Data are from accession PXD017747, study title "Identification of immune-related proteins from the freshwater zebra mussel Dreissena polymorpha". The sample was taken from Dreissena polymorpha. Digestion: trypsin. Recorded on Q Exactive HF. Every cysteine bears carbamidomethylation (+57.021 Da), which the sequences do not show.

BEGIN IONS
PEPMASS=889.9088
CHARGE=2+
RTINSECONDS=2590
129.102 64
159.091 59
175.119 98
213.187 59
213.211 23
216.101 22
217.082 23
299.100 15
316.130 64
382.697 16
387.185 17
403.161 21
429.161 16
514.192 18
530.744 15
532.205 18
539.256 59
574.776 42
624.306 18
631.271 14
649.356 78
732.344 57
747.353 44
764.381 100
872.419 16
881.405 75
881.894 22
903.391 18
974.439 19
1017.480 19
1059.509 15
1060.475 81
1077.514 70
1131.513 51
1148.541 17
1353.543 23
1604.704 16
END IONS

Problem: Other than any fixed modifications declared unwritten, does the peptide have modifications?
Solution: No, there is none to report.

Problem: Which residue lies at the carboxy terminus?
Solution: The residue is arginine (R).

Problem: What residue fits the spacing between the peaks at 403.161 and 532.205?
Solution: Peak-to-peak difference 129.044; matches glutamate (E), residue mass 129.043.

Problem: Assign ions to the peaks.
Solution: 175.119 [y1] | 649.356 [y5] | 764.381 [y6] | 1077.514 [y9] | 539.256 [y9^2] | 1148.541 [y10] | 574.776 [y10^2] | 624.306 [y11^2] | 732.344 [y13^2] | 316.130 [b2] | 403.161 [b3] | 532.205 [b4] | 631.271 [b5] | 1604.704 [b14] | 747.353 [y6-17] | 1059.509 [y9-18] | 1060.475 [y9-17] | 530.744 [y9-17^2] | 1131.513 [y10-17] | 514.192 [b4-18] | 881.405 [precursor-17^2] | 217.082 [internal ES] | 387.185 [internal SEVA] | 429.161 [internal PTDD] | 159.091 [imm W]

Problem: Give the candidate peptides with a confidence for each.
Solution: WESEVAPTDDFNGRR - almost certain, 99%

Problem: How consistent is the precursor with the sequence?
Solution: The theoretical value, m/z 889.9083, yields a relative error of +0.6 ppm.

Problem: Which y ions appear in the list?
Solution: y1, y5, y6, y9, y10, y11 and y13.

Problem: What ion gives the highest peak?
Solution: m/z 764.381 corresponds to y6, i.e. the last 6 residues (DFNGRR), charge 1+.

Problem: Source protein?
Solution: Uncharacterized protein (DPMN_101509, A0A9D4R964), residues 25 to 39.